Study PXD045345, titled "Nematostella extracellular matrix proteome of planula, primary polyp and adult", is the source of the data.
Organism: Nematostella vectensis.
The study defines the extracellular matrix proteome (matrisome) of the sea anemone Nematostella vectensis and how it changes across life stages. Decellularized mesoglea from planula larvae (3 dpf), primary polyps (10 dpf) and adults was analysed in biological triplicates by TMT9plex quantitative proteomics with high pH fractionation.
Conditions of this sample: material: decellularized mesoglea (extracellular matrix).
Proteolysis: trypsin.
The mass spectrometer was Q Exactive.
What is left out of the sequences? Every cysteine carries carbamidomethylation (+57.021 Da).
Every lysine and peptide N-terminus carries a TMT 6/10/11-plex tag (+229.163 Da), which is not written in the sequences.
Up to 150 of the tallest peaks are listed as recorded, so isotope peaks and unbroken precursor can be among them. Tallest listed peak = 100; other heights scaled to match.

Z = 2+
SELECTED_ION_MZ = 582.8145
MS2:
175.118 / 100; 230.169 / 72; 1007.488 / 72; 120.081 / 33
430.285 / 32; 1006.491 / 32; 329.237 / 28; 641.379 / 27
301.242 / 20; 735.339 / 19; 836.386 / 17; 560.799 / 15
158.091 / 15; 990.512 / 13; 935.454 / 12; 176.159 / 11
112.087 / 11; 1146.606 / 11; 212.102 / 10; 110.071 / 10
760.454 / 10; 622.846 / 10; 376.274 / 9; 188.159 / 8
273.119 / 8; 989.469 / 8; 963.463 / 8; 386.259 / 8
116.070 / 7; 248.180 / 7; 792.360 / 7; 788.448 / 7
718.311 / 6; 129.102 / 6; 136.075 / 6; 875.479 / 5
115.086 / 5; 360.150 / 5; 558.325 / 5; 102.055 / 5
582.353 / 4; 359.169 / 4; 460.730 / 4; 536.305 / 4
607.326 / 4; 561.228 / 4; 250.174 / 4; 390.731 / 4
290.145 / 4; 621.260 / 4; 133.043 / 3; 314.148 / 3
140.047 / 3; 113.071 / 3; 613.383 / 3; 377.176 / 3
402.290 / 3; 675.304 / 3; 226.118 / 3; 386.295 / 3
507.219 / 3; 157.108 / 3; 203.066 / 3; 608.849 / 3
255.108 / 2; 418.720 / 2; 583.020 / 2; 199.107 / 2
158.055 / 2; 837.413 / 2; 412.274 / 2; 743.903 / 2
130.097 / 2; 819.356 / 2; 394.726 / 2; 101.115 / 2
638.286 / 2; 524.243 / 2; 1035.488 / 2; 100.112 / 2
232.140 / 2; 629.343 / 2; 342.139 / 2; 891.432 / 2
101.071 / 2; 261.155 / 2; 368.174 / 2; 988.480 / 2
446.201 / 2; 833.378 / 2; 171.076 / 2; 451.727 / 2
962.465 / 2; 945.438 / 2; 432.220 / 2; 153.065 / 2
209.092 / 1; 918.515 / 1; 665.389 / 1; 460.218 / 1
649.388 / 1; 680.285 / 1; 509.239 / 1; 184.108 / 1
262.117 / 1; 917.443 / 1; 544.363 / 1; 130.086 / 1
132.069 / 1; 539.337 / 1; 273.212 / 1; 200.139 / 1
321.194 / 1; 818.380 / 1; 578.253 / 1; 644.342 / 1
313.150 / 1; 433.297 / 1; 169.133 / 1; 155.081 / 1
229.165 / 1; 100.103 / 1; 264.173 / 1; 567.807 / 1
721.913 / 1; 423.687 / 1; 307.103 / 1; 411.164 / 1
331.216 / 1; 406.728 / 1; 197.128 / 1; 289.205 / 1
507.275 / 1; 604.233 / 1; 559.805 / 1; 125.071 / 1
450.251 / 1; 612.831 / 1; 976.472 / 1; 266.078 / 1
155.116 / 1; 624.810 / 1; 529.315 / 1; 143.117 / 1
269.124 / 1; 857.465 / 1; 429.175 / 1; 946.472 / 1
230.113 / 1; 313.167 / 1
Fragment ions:
175.118 → y1
290.145 → y2
377.176 → y3
524.243 → y4
638.286 → y5
735.339 → y6
368.174 → y6^2+
836.386 → y7
329.237 → b1
430.285 → b2
641.379 → b4
788.448 → b5
875.479 → b6
990.512 → b7
157.108 → y1-H2O
158.091 → y1-NH3
273.119 → y2-NH3
359.169 → y3-H2O
360.150 → y3-NH3
507.219 → y4-NH3
621.260 → y5-NH3
718.311 → y6-NH3
818.380 → y7-H2O
819.356 → y7-NH3
412.274 → b2-H2O
857.465 → b6-H2O
301.242 → a1
402.290 → a2
613.383 → a4
760.454 → a5
184.108 → internal PN-CO
199.107 → internal TP
203.066 → internal SD
212.102 → internal PN
262.117 → internal NF
313.150 → internal TPN
446.201 → internal PNFS
460.218 → internal TPNF
561.228 → internal PNFSD
112.087 → Imm-R-NH3
120.081 → Imm-F
230.169 → cleaved tag
Call: VTPNFSDR
Match confidence: 0.99
Formula: C48[13C]4H82N13[15N]O16; Monoisotopic mass: 1163.6138 Da; Intensity explained: 54%; Source protein: Conserved oligomeric Golgi complex subunit 1 (NEMVEDRAFT_v1g247599, A7SV61); Species: Nematostella vectensis